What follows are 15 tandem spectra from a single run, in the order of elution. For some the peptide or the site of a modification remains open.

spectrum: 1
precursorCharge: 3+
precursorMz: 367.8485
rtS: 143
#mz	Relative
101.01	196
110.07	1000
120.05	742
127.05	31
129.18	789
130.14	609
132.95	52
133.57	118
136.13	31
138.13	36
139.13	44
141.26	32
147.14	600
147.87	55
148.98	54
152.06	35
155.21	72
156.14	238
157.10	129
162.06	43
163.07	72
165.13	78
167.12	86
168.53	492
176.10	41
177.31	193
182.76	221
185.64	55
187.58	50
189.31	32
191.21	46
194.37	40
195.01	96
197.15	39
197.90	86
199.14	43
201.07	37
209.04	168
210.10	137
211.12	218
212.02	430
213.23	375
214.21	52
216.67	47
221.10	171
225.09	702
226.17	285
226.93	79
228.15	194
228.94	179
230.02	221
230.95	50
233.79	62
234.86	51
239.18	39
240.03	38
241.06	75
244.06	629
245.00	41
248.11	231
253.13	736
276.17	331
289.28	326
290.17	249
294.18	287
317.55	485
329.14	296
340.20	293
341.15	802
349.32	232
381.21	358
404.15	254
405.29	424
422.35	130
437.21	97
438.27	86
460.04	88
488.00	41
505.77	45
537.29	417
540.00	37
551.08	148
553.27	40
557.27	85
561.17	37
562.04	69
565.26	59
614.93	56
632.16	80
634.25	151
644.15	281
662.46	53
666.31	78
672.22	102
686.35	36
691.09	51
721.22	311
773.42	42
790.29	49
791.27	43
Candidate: KDHSPDQFK, 0.99
Theoretical neutral mass: 1100.5251 Da
Precursor neutral mass: 1100.524 Da
Ion assignments:
110.07: immonium H
341.15: b6²⁺
129.18: y1-H2O
120.05: immonium F
244.06: b2
147.14: y1
317.55: y5²⁺
537.29: y4
381.21: b3
276.17: y2-H2O
721.22: y6
294.18: y2
634.25: y5
422.35: y3
565.26: b5

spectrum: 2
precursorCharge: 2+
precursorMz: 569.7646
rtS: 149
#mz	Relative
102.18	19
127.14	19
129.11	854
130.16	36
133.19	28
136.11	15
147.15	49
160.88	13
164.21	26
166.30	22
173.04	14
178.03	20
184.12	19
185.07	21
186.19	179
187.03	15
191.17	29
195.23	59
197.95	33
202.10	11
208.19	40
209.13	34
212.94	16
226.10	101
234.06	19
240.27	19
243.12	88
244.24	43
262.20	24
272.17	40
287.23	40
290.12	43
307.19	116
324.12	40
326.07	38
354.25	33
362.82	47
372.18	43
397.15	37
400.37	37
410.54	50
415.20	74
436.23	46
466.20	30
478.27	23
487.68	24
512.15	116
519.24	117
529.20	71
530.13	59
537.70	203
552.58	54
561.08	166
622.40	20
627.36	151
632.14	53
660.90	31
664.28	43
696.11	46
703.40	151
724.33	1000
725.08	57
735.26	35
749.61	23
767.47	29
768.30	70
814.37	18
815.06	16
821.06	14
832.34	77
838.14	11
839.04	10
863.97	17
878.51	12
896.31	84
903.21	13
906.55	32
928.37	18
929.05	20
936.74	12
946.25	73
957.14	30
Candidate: KNEALM[Oxidation]EC[Carbamidomethyl]K, 0.99
Theoretical neutral mass: 1137.5158 Da
Precursor neutral mass: 1137.515 Da
Ion assignments:
129.11: y1-H2O
561.08: prec-H2O²⁺
703.40: b6
307.19: y2
226.10: b2-NH3
243.12: b2
896.31: y7
832.34: b7
415.20: a4
147.15: y1
436.23: y3
290.12: y2-NH3
372.18: b3
354.25: b3-H2O
767.47: y6

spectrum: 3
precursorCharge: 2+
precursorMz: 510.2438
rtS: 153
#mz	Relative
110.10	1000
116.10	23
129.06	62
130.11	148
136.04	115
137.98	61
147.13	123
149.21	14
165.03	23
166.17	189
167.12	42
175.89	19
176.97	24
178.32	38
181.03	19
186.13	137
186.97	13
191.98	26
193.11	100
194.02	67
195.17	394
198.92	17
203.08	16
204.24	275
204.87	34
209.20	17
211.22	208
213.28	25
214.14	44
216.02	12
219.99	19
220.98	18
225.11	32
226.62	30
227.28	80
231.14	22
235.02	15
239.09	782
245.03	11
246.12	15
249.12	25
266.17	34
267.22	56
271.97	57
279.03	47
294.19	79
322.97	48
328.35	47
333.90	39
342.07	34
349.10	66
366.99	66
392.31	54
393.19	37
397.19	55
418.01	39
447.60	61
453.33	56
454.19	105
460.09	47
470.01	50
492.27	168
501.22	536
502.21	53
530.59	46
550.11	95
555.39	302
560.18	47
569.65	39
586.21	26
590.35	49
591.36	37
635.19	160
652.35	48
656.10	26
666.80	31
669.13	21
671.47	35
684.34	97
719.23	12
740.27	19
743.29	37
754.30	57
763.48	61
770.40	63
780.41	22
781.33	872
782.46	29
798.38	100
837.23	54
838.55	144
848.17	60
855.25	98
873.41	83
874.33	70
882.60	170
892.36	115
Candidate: HTPETSYGK, 0.99
Theoretical neutral mass: 1018.4720 Da
Precursor neutral mass: 1018.473 Da
Ion assignments:
781.33: y7
239.09: b2
501.22: prec-H2O²⁺
555.39: y5
204.24: y2
211.22: a2
882.60: y8
635.19: b6-H2O
130.11: y1-NH3
186.13: y2-H2O
147.13: y1
136.04: immonium Y
454.19: y4
798.38: b7-H2O
855.25: b8-H2O
684.34: y6
873.41: b8
763.48: y7-H2O
782.46: y7 iso1

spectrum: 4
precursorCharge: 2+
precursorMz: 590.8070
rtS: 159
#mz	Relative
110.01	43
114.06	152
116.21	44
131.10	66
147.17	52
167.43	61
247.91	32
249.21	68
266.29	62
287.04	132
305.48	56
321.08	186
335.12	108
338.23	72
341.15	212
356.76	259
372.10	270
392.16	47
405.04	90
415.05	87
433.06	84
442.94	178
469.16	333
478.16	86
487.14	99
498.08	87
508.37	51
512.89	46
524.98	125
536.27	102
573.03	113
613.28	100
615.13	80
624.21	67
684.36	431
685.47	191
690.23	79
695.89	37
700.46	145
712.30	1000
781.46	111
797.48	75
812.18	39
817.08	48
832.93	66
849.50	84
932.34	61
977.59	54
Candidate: RNESPGAPPAGK, 0.90
Theoretical neutral mass: 1179.5996 Da
Precursor neutral mass: 1179.599 Da
Ion assignments:
712.30: b7
684.36: a7
469.16: y5
372.10: y4 or a3
356.76: b7²⁺
321.08: b6²⁺
781.46: y9
613.28: a6
487.14: b4
624.21: b6-NH3
977.59: b10
147.17: y1
512.89: y11²⁺

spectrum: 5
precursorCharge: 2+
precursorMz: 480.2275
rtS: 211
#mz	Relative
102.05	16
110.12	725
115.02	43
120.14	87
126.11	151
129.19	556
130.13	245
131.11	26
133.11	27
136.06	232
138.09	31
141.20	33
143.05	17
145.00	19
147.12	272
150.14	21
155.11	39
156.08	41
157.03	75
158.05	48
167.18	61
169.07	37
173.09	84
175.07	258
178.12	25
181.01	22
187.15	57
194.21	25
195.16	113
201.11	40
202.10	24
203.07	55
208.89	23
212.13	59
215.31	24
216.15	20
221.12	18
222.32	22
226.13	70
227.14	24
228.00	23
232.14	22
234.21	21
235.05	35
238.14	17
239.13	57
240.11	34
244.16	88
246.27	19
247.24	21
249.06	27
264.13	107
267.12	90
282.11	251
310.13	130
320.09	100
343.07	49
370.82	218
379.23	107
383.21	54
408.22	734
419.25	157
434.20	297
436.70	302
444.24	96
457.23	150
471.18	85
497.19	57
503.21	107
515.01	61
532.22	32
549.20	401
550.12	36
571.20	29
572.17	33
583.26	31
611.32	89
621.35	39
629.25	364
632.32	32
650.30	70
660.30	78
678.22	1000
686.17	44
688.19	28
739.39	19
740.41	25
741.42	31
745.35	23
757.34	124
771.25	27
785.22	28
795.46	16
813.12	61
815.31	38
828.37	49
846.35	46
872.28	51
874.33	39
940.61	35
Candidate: SDKGDFYK, 0.99
Theoretical neutral mass: 958.4396 Da
Precursor neutral mass: 958.440 Da
Ion assignments:
129.19: y1-H2O
629.25: y5
436.70: y7²⁺
147.12: y1
175.07: a2
136.06: immonium Y
457.23: y3
310.13: y2
757.34: y6
379.23: y6²⁺
503.21: b5
611.32: y5-H2O
120.14: immonium F
471.18: prec-H2O²⁺
650.30: b6
203.07: b2
572.17: y4
632.32: b6-H2O
739.39: y6-H2O

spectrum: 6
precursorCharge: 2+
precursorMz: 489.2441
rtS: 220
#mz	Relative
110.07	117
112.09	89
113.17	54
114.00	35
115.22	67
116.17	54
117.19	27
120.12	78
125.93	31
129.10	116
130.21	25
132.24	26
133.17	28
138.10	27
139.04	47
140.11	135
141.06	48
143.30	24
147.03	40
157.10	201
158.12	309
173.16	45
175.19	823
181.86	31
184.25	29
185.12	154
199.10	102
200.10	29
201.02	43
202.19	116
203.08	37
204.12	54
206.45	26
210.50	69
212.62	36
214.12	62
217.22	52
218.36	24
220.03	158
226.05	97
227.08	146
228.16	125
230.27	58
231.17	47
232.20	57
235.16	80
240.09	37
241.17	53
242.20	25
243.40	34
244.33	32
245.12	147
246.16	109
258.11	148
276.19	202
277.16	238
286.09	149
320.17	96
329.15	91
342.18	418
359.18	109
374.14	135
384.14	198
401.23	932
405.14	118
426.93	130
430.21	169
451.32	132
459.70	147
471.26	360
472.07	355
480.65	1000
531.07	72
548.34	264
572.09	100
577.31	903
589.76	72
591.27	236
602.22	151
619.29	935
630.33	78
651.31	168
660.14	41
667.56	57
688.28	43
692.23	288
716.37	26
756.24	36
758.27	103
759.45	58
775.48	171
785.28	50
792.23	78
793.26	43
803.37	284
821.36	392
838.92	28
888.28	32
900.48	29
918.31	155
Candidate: REDFAPSR, 0.99
Theoretical neutral mass: 976.4726 Da
Precursor neutral mass: 976.474 Da
Ion assignments:
480.65: prec-H2O²⁺
619.29: b5
401.23: b3
577.31: y5
175.19: y1
342.18: y3-NH3
821.36: y7
158.12: y1-NH3
692.23: y6
803.37: b7
548.34: b4
591.27: a5
157.10: y1-H2O
384.14: b3-NH3
430.21: y4
602.22: b5-NH3
286.09: b2
258.11: a2
245.12: y2-NH3
129.10: a1
359.18: y3
120.12: immonium F
785.28: b7-H2O
716.37: b6

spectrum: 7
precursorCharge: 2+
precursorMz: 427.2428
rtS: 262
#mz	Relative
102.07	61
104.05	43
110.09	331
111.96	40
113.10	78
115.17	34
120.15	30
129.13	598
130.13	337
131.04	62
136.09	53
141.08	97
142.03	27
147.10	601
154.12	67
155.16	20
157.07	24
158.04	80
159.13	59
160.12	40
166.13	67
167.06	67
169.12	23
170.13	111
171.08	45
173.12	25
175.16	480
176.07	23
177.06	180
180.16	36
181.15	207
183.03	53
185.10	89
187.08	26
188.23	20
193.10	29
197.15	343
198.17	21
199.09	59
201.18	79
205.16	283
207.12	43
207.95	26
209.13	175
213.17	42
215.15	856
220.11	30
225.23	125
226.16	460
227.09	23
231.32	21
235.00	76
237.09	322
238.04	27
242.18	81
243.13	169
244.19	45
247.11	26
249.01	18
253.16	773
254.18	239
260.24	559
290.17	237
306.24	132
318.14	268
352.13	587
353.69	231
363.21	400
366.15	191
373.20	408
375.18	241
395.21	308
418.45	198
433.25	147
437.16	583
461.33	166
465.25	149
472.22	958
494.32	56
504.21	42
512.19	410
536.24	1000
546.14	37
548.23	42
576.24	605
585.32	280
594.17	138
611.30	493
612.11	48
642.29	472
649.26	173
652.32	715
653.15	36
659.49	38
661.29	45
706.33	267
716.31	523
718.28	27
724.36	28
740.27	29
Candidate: no reliable match
Precursor neutral mass: 852.471 Da

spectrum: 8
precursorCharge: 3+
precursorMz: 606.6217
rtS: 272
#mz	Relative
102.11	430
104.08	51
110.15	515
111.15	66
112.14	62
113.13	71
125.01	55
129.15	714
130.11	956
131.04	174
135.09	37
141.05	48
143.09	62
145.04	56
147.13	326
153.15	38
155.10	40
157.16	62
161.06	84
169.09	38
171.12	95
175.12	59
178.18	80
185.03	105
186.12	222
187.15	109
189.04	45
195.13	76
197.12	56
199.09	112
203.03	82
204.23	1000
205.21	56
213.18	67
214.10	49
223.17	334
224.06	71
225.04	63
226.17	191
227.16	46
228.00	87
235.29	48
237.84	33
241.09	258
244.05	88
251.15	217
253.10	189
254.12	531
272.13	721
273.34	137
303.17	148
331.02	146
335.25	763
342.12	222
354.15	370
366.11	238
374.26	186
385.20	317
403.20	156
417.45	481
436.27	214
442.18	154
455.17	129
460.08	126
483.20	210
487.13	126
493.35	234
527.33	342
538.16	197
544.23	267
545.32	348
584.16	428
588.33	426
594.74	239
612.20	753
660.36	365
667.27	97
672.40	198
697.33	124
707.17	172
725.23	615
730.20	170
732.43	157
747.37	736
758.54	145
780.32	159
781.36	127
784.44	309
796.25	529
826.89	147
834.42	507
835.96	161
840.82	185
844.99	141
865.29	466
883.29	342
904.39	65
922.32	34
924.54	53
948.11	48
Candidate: [Acetyl]-SETDHIASTSSDKNVGK, 0.99
Theoretical neutral mass: 1816.8439 Da
Precursor neutral mass: 1816.843 Da
Ion assignments:
204.23: y2
612.20: b5
747.37: y7
129.15: y1-H2O
725.23: b6
796.25: b7
110.15: immonium H
834.42: y8
102.11: a1
660.36: y6
545.32: y5
883.29: b8
527.33: y5-H2O or b10-H2O²⁺
147.13: y1
241.09: b2-H2O
342.12: b3-H2O
186.12: y2-H2O
672.40: y13²⁺
374.26: y7²⁺
780.32: y15²⁺
403.20: y12³⁺
442.18: b8²⁺
303.17: y3
758.54: b14²⁺
844.99: y16²⁺
697.33: a6

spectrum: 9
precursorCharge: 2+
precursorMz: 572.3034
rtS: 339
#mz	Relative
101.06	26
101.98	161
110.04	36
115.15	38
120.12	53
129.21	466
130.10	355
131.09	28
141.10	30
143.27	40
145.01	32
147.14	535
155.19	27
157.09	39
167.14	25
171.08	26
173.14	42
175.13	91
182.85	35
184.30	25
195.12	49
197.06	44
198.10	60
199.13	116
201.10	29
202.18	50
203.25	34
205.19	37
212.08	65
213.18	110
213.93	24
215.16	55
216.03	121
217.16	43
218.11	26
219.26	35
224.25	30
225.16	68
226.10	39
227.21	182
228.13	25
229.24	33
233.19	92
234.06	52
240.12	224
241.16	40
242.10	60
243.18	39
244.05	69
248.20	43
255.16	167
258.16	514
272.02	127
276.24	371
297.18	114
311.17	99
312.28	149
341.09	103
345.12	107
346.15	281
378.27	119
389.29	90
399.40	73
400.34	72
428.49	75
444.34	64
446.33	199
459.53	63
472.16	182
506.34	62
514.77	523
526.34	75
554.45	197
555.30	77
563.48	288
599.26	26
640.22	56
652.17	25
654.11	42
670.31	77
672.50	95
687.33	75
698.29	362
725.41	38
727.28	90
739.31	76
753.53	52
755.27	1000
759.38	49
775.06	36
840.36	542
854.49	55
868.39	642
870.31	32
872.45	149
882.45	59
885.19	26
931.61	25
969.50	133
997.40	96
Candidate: DRISPEGLEK, 0.99
Theoretical neutral mass: 1142.5932 Da
Precursor neutral mass: 1142.592 Da
Ion assignments:
755.27: b7
868.39: b8
147.14: y1
514.77: y9²⁺
276.24: y2
698.29: b6
563.48: prec-H2O²⁺
446.33: y4
472.16: b4
255.16: b2-NH3
872.45: y8
272.02: b2
378.27: b7²⁺
997.40: b9
389.29: y3
727.28: a7
670.31: a6
244.05: a2
854.49: y8-H2O
759.38: y7

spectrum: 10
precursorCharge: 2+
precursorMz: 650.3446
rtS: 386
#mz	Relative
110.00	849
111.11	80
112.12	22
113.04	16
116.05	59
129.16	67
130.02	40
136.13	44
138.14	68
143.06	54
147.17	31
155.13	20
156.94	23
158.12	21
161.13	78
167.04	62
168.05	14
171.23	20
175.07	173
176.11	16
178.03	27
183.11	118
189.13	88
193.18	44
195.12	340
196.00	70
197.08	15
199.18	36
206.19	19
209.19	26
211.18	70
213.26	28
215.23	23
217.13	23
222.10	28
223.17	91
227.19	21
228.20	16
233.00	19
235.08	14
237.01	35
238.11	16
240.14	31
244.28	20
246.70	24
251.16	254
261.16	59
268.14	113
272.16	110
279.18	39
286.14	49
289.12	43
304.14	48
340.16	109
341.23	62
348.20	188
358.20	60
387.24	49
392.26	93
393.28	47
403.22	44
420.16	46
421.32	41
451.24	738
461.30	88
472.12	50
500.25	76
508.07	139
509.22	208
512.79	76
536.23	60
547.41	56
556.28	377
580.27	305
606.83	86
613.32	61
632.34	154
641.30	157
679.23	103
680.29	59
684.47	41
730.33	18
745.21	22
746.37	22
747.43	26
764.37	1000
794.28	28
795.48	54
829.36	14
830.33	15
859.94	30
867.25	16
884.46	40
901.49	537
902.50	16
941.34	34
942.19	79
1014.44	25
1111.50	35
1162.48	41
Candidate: STPLHLAAGYNR, 0.99
Theoretical neutral mass: 1298.6731 Da
Precursor neutral mass: 1298.675 Da
Ion assignments:
764.37: y7
110.00: immonium H
451.24: y8²⁺
901.49: y8
556.28: y10²⁺
580.27: y5
509.22: y4
175.07: y1
641.30: prec-H2O²⁺
632.34: b6-NH3
268.14: b3-H2O
272.16: y2-NH3
189.13: b2
606.83: y11²⁺
161.13: a2
536.23: b5
286.14: b3
136.13: immonium Y
289.12: y2
884.46: y8-NH3
1111.50: y10
747.43: y7-NH3
1014.44: y9
746.37: y7-H2O
902.50: y8 iso1

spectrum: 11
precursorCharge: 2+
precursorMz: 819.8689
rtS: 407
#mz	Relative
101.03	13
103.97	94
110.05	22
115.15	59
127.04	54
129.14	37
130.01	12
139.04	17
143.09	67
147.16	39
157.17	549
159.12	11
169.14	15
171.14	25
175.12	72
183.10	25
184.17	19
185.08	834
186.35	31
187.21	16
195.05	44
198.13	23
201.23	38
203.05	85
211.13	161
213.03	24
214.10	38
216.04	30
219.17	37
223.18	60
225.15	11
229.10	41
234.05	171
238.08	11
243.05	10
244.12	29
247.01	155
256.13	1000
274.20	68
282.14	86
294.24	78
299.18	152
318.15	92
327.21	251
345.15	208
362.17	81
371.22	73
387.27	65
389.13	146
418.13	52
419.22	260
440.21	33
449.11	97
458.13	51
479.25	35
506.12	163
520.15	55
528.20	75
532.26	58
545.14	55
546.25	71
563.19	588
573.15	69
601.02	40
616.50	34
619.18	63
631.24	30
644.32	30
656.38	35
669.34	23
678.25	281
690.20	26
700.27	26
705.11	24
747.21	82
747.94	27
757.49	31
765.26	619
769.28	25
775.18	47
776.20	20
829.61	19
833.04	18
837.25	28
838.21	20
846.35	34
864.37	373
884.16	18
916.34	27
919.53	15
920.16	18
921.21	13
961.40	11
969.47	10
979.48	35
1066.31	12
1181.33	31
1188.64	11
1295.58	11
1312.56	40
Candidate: ALAAMDSDVSDGSGQSK, 0.99
Theoretical neutral mass: 1637.7203 Da
Precursor neutral mass: 1637.723 Da
Ion assignments:
256.13: b3
185.08: b2
765.26: y8
563.19: y6
157.17: a2
864.37: y9
678.25: y7
419.22: y4
327.21: b4
345.15: y3-NH3
234.05: y2
506.12: y5
299.18: a4
103.97: immonium M
747.21: y8-H2O or a8
362.17: y3
546.25: y6-NH3
573.15: b6
458.13: b5
1312.56: y13
147.16: y1
129.14: y1-H2O
979.48: y10
440.21: b5-H2O
216.04: y2-H2O
238.08: b3-H2O

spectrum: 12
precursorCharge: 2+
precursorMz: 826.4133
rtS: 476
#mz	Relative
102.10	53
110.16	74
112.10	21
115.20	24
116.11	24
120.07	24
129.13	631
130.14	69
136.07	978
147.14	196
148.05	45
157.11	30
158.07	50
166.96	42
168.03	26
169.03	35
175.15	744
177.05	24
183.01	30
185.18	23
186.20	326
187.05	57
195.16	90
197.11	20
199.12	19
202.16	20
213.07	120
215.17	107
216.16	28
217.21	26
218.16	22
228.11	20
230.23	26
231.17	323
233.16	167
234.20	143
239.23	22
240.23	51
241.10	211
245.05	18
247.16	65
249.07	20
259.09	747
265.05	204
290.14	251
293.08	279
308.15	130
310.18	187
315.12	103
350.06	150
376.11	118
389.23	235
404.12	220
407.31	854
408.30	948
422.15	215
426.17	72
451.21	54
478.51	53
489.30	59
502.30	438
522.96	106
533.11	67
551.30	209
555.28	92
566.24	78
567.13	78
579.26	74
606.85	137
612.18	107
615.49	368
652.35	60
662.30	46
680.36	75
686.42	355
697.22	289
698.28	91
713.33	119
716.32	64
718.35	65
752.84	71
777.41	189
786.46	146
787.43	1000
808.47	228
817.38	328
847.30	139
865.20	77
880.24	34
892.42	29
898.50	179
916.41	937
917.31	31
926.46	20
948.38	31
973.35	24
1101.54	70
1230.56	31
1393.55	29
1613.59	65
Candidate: EEYEGKETALLVDR, 0.99
Theoretical neutral mass: 1650.8101 Da
Precursor neutral mass: 1650.812 Da
Ion assignments:
787.43: y7
136.07: immonium Y
916.41: y8
259.09: b2
175.15: y1
502.30: y4
615.49: y5
686.42: y6
817.38: prec-H2O²⁺
231.17: a2
697.22: y12²⁺
290.14: y2
389.23: y3
404.12: b3-H2O
422.15: b3
241.10: b2-H2O
551.30: b4 or y10²⁺
898.50: y8-H2O
847.30: b7-H2O
606.85: y11-H2O²⁺
522.96: y9²⁺
1101.54: y10
533.11: b4-H2O
718.35: b6-H2O
102.10: a1
158.07: y1-NH3
917.31: y8 iso1
1230.56: y11
948.38: b8-H2O
157.11: y1-H2O

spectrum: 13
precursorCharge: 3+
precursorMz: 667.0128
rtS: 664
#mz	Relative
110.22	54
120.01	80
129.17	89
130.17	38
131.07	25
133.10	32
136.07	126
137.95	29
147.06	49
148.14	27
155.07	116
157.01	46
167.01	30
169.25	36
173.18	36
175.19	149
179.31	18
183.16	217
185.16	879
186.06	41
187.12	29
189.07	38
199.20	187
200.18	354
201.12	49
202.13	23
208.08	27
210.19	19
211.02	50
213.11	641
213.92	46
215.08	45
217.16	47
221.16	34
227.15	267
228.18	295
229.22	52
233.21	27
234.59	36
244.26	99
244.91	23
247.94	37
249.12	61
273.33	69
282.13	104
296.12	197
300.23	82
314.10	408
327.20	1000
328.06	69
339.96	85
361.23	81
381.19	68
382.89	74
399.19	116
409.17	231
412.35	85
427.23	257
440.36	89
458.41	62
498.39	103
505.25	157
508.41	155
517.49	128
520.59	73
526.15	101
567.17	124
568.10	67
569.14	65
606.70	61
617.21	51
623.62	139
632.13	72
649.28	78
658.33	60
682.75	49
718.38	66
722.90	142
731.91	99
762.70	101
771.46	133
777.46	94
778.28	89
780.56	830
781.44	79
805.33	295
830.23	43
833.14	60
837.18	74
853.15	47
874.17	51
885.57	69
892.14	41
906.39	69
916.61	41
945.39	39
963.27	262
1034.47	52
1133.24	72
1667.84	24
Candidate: VINLPESIVAGTHYSQDR, 0.99
Theoretical neutral mass: 1998.0171 Da
Precursor neutral mass: 1998.017 Da
Ion assignments:
327.20: b3
185.16: a2
780.56: y14²⁺
213.11: b2
805.33: y6
963.27: y8
505.25: y4
175.19: y1
722.90: y13-H2O²⁺
623.62: y11²⁺
771.46: y14-H2O²⁺
517.49: y9²⁺
136.07: immonium Y
567.17: y10²⁺
731.91: y13²⁺
440.36: b4
412.35: a4
649.28: b6-NH3
906.39: y7
1034.47: y9
945.39: y8-H2O

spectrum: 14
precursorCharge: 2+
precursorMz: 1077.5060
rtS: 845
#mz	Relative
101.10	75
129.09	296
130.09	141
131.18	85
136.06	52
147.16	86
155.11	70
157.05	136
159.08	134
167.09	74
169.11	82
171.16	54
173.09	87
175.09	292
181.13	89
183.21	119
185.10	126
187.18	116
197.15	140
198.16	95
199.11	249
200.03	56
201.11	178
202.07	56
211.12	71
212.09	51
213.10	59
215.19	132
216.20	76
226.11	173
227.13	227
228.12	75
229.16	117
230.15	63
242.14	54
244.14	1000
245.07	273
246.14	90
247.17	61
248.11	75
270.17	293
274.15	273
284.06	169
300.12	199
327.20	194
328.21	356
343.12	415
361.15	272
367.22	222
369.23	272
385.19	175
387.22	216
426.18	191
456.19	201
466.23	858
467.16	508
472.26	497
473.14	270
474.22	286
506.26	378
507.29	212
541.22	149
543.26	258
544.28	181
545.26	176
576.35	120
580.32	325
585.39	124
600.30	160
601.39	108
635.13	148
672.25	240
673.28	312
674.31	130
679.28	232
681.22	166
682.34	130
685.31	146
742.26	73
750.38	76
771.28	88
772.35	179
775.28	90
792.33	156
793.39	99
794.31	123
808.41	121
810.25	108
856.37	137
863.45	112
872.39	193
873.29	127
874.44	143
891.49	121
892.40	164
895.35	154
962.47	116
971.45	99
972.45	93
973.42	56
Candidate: LC[Carbamidomethyl]SLWLENSGVSEVNGMMK, 0.99
Theoretical neutral mass: 2152.9955 Da
Precursor neutral mass: 2152.997 Da
Ion assignments:
466.23: y4
343.12: b3-H2O
580.32: y5
129.09: y1-H2O
474.22: b4
274.15: b2
361.15: b3
679.28: y6
456.19: b4-H2O
895.35: y8
874.44: a7
159.08: immonium W
808.41: y7
147.16: y1

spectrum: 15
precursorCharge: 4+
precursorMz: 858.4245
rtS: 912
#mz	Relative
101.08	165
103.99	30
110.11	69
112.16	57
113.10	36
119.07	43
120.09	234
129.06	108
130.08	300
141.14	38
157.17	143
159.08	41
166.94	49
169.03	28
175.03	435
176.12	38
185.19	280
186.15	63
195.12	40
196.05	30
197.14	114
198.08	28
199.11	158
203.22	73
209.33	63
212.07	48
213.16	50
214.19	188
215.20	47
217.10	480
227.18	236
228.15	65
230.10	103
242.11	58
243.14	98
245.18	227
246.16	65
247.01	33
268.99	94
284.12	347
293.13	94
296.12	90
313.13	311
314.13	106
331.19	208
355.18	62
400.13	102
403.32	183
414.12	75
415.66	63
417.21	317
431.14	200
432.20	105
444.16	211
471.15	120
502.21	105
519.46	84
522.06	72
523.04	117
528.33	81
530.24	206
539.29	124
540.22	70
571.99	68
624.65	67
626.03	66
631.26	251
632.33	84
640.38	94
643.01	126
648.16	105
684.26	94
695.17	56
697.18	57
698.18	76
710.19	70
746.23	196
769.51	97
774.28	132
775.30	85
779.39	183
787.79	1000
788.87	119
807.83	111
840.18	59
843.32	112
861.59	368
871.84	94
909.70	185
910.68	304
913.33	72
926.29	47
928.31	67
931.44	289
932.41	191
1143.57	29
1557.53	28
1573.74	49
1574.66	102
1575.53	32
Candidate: TTQLIEM[Oxidation]LHADMNVPFPEGFVIANDVDNKR, 0.55 / TTQLIEMLHADM[Oxidation]NVPFPEGFVIANDVDNKR, 0.35
Precursor neutral mass: 3429.669 Da
Ion assignments for the leading candidate:
787.79: y14²⁺
175.03: y1
417.21: y3
313.13: b3-H2O
931.44: y8
631.26: y5
120.09: immonium F
444.16: b4
331.19: b3
746.23: y6
932.41: y8 iso1
909.70: y16²⁺ or y24-H2O³⁺
539.29: b5-H2O
843.32: y7-NH3
807.83: b14²⁺
400.13: y3-NH3
632.33: y5 iso1
913.33: y8-H2O
110.11: immonium H
928.31: b8-H2O
1573.74: y14
103.99: immonium M
1143.57: y10

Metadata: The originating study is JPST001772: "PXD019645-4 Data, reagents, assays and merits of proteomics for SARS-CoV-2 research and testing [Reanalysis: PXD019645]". Digestion: trypsin. The mass spectrometer used for acquisition was Orbitrap Fusion Lumos. Fragments were measured at unit resolution, so match them within 0.5 m/z.